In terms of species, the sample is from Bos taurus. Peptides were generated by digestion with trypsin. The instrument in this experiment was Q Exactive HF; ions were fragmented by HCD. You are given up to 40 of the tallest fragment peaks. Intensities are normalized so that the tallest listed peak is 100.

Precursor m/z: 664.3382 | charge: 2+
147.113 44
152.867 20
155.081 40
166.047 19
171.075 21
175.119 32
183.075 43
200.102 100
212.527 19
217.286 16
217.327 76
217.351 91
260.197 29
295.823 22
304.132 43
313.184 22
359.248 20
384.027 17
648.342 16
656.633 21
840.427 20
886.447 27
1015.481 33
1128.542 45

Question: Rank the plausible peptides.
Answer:
* AQLETHMEQLK: near certain

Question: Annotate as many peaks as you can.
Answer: y1 = 147.113, b2-NH3 = 183.075, b2 = 200.102, y2 = 260.197, b3 = 313.184, y5 = 648.342, y7 = 886.447, y8 = 1015.481

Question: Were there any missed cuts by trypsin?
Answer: The peptide contains none.

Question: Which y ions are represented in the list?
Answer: y1, y2, y5, y7 and y8.